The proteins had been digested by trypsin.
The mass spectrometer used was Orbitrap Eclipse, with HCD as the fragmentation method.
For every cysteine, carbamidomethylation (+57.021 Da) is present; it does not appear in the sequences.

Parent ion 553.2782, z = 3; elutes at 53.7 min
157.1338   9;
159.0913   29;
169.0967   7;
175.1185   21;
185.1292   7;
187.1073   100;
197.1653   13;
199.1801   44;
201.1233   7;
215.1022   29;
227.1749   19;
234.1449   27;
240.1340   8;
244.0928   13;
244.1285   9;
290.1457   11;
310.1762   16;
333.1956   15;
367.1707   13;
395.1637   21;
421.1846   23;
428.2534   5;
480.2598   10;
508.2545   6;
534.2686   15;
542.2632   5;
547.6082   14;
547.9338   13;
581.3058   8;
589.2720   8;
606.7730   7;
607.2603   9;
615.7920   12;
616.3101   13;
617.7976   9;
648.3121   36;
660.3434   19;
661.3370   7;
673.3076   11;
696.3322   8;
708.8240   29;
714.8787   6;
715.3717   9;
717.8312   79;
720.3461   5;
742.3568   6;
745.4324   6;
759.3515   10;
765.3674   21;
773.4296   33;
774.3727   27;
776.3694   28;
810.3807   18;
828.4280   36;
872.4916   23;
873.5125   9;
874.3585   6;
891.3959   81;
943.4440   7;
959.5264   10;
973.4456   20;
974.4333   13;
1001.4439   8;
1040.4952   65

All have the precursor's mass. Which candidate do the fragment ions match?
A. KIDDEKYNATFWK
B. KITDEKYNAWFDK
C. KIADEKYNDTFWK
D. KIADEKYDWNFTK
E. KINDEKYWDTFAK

Answer: C
The b and y ions that match come to 5 for A, 3 for B, 11 for C, 7 for D and 2 for E.

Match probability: 99%
Fragment matches: 159.0913 W immonium, 333.1956 y(2), 428.2534 b(4), 480.2598 y(3), 542.2632 y(8)-H2O++, 547.6082 parent-NH3+++, 581.3058 y(4), 615.7920 y(9)++, 673.3076 y(10)++, 696.3322 y(5), 708.8240 y(11)++, 765.3674 y(12)++, 810.3807 y(6), 973.4456 y(7)
Another precursor seems to contribute: DVDQNLMDR [z=2] - 175.1185 y(1), 215.1022 b(2), 290.1457 y(2), 421.1846 y(3), 534.2686 y(4), 648.3121 y(5), 776.3694 y(6), 891.3959 y(7)